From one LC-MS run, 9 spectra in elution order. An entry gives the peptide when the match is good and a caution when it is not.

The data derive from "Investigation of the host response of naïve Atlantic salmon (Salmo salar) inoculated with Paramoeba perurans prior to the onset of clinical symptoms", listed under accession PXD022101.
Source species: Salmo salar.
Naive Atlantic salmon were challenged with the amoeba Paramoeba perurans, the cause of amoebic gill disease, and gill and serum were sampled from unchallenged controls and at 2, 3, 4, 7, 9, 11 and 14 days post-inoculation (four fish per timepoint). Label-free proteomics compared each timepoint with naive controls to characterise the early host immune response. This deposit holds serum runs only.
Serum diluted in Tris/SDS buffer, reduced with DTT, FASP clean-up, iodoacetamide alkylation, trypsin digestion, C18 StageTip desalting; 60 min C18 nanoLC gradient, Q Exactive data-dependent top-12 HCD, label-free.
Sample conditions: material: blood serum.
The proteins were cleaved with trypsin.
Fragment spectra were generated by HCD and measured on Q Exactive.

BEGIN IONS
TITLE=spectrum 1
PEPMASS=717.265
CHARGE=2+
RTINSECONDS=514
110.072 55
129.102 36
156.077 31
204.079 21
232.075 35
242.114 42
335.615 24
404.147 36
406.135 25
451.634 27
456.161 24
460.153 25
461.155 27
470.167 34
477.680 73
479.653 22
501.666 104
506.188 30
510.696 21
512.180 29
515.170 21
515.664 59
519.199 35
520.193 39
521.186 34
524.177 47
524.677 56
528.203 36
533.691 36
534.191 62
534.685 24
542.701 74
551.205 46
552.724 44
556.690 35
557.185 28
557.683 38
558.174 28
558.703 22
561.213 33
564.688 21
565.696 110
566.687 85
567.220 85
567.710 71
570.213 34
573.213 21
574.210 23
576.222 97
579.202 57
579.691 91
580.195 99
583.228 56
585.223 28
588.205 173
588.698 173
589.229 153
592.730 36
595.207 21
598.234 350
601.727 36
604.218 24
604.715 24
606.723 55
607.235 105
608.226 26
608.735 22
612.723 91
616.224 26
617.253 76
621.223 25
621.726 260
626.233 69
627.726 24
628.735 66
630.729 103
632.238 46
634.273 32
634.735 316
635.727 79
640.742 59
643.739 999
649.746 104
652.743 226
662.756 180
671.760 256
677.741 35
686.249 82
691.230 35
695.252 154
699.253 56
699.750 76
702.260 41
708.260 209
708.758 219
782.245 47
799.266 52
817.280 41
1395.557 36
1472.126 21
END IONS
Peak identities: -
Proposed peptide: not identified

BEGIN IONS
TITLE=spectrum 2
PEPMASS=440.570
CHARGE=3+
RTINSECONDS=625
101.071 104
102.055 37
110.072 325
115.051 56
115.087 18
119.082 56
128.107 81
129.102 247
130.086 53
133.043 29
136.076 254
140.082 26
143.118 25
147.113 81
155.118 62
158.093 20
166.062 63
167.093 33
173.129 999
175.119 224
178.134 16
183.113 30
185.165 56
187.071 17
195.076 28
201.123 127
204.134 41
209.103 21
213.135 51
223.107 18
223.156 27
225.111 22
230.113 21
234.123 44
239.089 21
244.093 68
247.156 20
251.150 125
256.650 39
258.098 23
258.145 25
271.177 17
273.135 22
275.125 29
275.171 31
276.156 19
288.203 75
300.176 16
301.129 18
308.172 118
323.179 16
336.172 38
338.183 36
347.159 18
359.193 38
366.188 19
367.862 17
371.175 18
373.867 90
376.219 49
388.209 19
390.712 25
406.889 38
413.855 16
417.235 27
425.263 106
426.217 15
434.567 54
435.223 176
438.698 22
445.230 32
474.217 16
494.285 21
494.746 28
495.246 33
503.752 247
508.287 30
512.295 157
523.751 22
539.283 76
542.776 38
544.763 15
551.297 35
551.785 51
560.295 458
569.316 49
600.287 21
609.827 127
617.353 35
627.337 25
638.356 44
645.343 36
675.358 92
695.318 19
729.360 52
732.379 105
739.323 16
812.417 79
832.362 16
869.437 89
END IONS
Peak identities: 175.12 = y1; 288.20 = y2; 425.26 = y3; 213.14 = y3 2+; 512.30 = y4; 256.65 = y4 2+; 675.36 = y5; 338.18 = y5 2+; 869.44 = y6; 435.22 = y6 2+; 503.75 = y7 2+; 336.17 = y7 3+; 560.30 = y8 2+; 373.87 = y8 3+; 609.83 = y9 2+; 406.89 = y9 3+; 201.12 = b2; 645.34 = b5; 323.18 = b5 2+; 158.09 = y1-NH3; 271.18 = y2-NH3; 494.29 = y4-H2O; 426.22 = y6-H2O 2+; 494.75 = y7-H2O 2+; 551.79 = y8-NH3 2+; 183.11 = b2-H2O; 627.34 = b5-H2O; 173.13 = a2; 617.35 = a5; 434.57 = precursor-H2O 3+; 223.16 = int. LH-CO; 251.15 = int. LH; 445.23 = int. LHH[Carbamidomethyl]; 110.07 = imm(H); 136.08 = imm(Y); 495.25 = y7-H2O 2+ M+1
Proposed peptide: TVLHH[Carbamidomethyl]YSHLR, weak; TVLH[Carbamidomethyl]HYSHLR, very weak

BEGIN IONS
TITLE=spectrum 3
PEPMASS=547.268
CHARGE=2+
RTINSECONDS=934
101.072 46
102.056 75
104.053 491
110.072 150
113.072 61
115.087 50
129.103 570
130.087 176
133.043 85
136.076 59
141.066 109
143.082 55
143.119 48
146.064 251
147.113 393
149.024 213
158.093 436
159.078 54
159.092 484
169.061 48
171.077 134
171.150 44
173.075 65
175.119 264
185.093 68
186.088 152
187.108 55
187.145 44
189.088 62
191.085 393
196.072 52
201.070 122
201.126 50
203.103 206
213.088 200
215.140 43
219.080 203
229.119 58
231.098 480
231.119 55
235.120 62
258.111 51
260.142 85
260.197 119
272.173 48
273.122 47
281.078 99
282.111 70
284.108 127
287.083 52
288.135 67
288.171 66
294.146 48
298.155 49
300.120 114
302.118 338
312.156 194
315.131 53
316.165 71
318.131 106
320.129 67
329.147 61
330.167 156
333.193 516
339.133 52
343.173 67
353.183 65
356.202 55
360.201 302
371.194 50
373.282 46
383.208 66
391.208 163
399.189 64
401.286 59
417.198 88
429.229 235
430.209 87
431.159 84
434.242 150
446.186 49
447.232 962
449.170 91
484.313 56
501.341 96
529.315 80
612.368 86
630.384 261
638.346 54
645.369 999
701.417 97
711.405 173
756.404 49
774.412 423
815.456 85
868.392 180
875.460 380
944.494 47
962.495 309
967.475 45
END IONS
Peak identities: 175.12 = y1; 360.20 = y4; 447.23 = y5; 645.37 = y7; 774.41 = y8; 875.46 = y9; 962.50 = y10; 219.08 = b2; 320.13 = b3; 449.17 = b4; 158.09 = y1-NH3; 343.17 = y4-NH3; 430.21 = y5-NH3; 756.40 = y8-H2O; 201.07 = b2-H2O; 302.12 = b3-H2O; 431.16 = b4-H2O; 191.09 = a2; 171.08 = int. ST-H2O; 186.09 = int. GGA; 187.11 = int. VS; 189.09 = int. ST; 201.13 = int. Q[Deamidated]V-CO; 203.10 = int. TQ[Deamidated]-CO; 213.09 = int. TQ[Deamidated]-H2O; 229.12 = int. Q[Deamidated]V; 231.10 = int. TQ[Deamidated]; 273.12 = int. SGGA; 300.12 = int. STQ[Deamidated]-H2O; 312.16 = int. TQ[Deamidated]V-H2O; 318.13 = int. STQ[Deamidated]; 330.17 = int. TQ[Deamidated]V; 417.20 = int. STQ[Deamidated]V; 104.05 = imm(M)
Proposed peptide: MSTQ[Deamidated]VVSGGAR, very strong
Modified residues: deamidation on Q4
Backbone bonds with an ion: 7 of 10
Protein: Alpha-2-HS-glycoprotein 2 (ahsg2, A0A1S3R078)
Protein's organism: Salmo salar

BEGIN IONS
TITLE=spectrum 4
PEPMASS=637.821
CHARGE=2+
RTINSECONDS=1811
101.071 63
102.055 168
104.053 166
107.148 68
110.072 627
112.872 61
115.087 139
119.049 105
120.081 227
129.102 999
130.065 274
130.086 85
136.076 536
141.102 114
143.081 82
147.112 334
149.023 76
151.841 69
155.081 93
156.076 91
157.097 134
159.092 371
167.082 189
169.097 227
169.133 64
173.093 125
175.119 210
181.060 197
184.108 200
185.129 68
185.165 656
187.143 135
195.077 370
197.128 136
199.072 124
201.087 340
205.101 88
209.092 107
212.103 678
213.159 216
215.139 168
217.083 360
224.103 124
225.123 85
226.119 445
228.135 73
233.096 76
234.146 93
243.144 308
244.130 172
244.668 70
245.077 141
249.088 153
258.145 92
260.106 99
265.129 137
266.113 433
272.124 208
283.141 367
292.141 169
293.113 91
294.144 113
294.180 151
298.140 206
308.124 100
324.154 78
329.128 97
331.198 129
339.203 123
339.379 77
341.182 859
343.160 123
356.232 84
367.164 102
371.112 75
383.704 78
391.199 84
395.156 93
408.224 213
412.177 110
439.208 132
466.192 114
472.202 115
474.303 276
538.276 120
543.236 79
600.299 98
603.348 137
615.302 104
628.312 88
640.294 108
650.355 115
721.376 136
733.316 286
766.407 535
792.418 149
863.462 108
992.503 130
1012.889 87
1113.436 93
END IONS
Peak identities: 294.18 = y2; 408.22 = y3; 650.36 = y5; 721.38 = y6; 792.42 = y7; 863.46 = y8; 992.50 = y9; 212.10 = b2; 283.14 = b3; 412.18 = b4; 391.20 = y3-NH3; 195.08 = b2-NH3; 265.13 = b3-H2O; 266.11 = b3-NH3; 395.16 = b4-NH3; 466.19 = b5-NH3; 184.11 = a2; 272.12 = int. AEA; 298.14 = int. PAE; 343.16 = int. AEAA; 356.23 = int. INK; 102.06 = imm(E); 120.08 = imm(F)
Proposed peptide: NPAEAAAEINKF, very strong
Modified residues: none
Backbone bonds with an ion: 8 of 11
Protein: Alpha-1-antitrypsin homolog (LOC106608112, A0A1S3SAE4)
Protein's organism: Salmo salar

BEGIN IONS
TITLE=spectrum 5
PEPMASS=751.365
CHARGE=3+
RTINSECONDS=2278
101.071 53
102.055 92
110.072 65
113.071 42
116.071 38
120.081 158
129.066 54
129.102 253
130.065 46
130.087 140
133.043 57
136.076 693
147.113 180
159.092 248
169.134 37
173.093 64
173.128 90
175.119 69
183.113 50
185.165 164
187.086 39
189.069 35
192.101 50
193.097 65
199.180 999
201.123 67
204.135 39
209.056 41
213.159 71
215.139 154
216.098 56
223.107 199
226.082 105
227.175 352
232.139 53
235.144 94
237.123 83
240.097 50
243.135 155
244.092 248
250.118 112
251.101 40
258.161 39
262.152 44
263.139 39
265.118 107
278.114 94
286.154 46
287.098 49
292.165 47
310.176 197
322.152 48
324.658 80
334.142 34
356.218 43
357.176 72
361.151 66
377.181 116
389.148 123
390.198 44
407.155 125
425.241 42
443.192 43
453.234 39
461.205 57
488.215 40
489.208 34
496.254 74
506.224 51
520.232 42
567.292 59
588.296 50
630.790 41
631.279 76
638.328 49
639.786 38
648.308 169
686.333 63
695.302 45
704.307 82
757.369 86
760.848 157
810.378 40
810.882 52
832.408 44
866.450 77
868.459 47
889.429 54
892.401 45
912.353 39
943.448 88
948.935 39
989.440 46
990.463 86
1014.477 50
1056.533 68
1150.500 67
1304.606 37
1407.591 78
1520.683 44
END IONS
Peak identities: 147.11 = y1; 310.18 = y2; 496.25 = y3; 567.29 = y4; 638.33 = y5; 832.41 = y6; 889.43 = y7; 990.46 = y8; 1150.50 = y9; 639.79 = y10 2+; 1407.59 = y11; 704.31 = y11 2+; 1520.68 = y12; 760.85 = y12 2+; 810.38 = y13 2+; 948.94 = y15 2+; 227.18 = b2; 356.22 = b3; 129.10 = y1-H2O; 130.09 = y1-NH3; 292.17 = y2-H2O; 631.28 = y10-NH3 2+; 695.30 = y11-H2O 2+; 453.23 = b4-NH3; 199.18 = a2; 185.17 = int. VI-CO; 213.16 = int. VI; 215.14 = int. LE-CO; 216.10 = int. EN-CO; 226.08 = int. EN-H2O; 235.14 = int. YV-CO; 243.14 = int. LE; 244.09 = int. EN; 250.12 = int. NY-CO; 263.14 = int. YV; 278.11 = int. NY; 357.18 = int. LEN; 377.18 = int. NYV; 389.15 = int. ENY-H2O; 407.16 = int. ENY; 506.22 = int. ENYV; 101.07 = imm(Q); 102.06 = imm(E); 110.07 = imm(H); 133.04 = imm(C(cam)); 136.08 = imm(Y); 159.09 = imm(W); 810.88 = y13 2+ M+1
Proposed peptide: LLENYVIEQC[Carbamidomethyl]TGH[Carbamidomethyl]AAWYK, strong
Modified residues: carbamidomethylation on C10 and carbamidomethylation on H13
Backbone bonds with an ion: 15 of 17
Protein: Lectin (LOC106597314, A0A1S3QVR5)
Protein's organism: Salmo salar

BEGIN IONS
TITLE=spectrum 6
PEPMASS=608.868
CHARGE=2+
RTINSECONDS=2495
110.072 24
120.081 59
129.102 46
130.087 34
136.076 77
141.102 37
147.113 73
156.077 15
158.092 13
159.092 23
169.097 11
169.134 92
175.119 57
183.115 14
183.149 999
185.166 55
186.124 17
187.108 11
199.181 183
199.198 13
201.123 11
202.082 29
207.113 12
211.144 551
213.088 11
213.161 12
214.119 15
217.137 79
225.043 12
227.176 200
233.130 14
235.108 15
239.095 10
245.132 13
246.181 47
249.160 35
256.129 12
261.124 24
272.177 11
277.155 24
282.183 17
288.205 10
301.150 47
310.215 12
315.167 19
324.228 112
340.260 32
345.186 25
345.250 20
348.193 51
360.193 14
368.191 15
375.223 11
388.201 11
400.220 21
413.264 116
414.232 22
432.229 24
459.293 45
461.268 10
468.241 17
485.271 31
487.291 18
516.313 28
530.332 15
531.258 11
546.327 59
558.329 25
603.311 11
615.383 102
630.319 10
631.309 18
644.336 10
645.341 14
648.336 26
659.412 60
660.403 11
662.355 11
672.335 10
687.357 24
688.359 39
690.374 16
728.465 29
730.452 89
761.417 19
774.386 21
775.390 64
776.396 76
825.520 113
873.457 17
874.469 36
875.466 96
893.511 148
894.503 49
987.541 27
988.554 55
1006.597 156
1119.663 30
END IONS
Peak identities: 147.11 = y1; 246.18 = y2; 345.25 = y3; 459.29 = y4; 546.33 = y5; 659.41 = y6; 730.45 = y7; 893.51 = y8; 1006.60 = y9; 211.14 = b2; 324.23 = b3; 487.29 = b4; 558.33 = b5; 129.10 = y1-H2O; 130.09 = y1-NH3; 183.15 = a2; 530.33 = a5; 183.12 = int. LS-H2O; 186.12 = int. NV-CO; 199.18 = int. IL-CO; 201.12 = int. LS; 202.08 = int. SN; 207.11 = int. YA-CO; 214.12 = int. NV; 227.18 = int. IL; 235.11 = int. YA; 249.16 = int. LY-CO; 277.16 = int. LY; 301.15 = int. SNV; 315.17 = int. LSN; 348.19 = int. LYA; 400.22 = int. SNVV; 414.23 = int. LSNV; 136.08 = imm(Y)
Proposed peptide: PILYALSNVVK, very strong
Modified residues: none
Backbone bonds with an ion: 9 of 10

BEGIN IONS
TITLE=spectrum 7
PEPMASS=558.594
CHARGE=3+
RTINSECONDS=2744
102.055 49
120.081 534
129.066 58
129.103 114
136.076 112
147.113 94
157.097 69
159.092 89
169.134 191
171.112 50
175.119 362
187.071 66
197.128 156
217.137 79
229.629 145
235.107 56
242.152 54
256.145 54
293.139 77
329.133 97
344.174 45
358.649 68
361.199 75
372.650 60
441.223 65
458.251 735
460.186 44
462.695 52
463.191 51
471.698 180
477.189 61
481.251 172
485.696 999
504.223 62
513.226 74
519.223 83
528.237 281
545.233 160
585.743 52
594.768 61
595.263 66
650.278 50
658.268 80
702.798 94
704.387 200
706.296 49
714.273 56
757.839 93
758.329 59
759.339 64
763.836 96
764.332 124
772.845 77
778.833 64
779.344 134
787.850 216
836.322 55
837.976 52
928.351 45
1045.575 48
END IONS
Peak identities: 175.12 = y1; 361.20 = y2; 458.25 = y3; 229.63 = y3 2+; 704.39 = y5; 585.74 = y9 2+; 702.80 = y11 2+; 759.34 = y12 2+; 787.85 = y13 2+; 157.10 = b2; 344.17 = y2-NH3; 441.22 = y3-NH3; 658.27 = y10-H2O 2+; 779.34 = y13-NH3 2+; 129.10 = a2; 169.13 = int. VP-CO; 171.11 = int. GL; 197.13 = int. VP; 235.11 = int. AY; 102.06 = imm(E); 120.08 = imm(F); 136.08 = imm(Y); 159.09 = imm(W)
Proposed peptide: VGLAYDSPEFVPWR, carrying a potassium ion in place of a proton (+37.956 Da) at an undetermined site, strong
Protein: Lipocalin-15 (lcn15, A0A1S3PHD4)
Protein's organism: Salmo salar

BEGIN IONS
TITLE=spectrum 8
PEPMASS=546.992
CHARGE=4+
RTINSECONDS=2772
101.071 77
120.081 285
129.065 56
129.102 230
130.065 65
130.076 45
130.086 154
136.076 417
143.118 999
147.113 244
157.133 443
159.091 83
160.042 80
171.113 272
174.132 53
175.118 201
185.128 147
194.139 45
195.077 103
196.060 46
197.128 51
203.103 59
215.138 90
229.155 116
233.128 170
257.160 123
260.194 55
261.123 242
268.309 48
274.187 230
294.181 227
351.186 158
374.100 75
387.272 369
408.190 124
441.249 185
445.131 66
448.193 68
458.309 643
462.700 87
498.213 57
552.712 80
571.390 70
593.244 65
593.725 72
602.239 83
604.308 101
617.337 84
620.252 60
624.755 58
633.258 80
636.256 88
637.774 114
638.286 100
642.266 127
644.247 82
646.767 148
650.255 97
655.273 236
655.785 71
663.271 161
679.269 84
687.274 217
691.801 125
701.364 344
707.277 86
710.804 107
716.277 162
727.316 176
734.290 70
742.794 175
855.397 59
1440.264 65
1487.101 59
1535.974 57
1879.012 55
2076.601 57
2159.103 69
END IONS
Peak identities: 147.11 = y1; 294.18 = y2; 441.25 = y3; 604.31 = y4; 701.36 = y5; 351.19 = y5 2+; 642.27 = y10 2+; 691.80 = y11 2+; 727.32 = y12 2+; 171.11 = b2; 633.26 = b6; 129.10 = y1-H2O; 130.09 = y1-NH3; 143.12 = a2; 408.19 = int. PYF; 101.07 = imm(Q); 120.08 = imm(F); 136.08 = imm(Y)
Proposed peptide: GLEM[Oxidation]DAVAVTEEGQPYFFK with a calcium ion in place of two protons (+37.947 Da) (unlocalised), strong
Protein: Hemopexin (hpxa, A0A1S3PQV6)
Protein's organism: Salmo salar

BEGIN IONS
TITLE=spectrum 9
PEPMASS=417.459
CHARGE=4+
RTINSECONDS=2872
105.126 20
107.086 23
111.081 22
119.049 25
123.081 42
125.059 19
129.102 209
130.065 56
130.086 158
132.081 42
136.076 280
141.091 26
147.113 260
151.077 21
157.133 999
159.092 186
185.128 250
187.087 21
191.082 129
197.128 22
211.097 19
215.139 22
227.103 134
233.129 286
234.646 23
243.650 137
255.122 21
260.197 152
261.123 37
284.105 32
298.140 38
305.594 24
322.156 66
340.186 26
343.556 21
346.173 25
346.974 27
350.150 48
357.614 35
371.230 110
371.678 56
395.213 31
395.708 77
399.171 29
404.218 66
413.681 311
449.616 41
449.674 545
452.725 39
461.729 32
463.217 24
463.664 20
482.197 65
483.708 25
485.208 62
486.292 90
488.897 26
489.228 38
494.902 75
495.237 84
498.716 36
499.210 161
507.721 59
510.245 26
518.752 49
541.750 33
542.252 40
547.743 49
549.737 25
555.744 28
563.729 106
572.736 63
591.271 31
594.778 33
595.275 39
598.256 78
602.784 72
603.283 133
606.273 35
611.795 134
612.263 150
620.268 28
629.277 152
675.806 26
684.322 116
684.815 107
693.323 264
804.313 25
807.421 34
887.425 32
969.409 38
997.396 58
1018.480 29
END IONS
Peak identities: -
Proposed peptide: no reliable match